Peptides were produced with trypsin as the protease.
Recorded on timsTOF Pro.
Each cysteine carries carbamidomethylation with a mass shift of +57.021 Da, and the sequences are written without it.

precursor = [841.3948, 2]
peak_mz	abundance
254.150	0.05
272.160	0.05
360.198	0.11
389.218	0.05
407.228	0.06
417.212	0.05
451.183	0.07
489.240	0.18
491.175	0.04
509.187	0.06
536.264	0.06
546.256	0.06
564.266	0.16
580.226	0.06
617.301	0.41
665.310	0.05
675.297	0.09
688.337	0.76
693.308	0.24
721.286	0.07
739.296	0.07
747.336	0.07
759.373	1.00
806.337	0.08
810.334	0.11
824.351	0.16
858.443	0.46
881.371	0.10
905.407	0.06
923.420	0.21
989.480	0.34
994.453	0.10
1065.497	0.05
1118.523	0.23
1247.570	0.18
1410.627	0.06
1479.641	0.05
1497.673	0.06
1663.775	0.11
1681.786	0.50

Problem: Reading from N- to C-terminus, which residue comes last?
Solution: R = arginine.

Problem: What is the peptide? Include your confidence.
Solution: LASYEEMVAAQENAR
ID confidence: 0.99

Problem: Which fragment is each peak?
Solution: 759.373: y7, 688.337: y6, 1681.786: precursor, 858.443: y8, 617.301: y5, 989.480: y9, 693.308: b6, 1118.523: y10, 923.420: b8, 1247.570: y11, 489.240: y4, 824.351: b7, 564.266: b5, 360.198: y3, 994.453: b9, 675.297: b6-18, 806.337: b7-18, 451.183: internal ASYE, 905.407: b8-18, 1497.673: y13, 546.256: b5-18, 1410.627: y12, 509.187: internal SYEE, 665.310: a6, 417.212: b4-18, 254.150: b3-18, 272.160: b3, 1065.497: b10, 1479.641: y13-18

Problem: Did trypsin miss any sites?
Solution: None present.

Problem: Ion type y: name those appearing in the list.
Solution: y3, y4, y5, y6, y7, y8, y9, y10, y11, y12 and y13.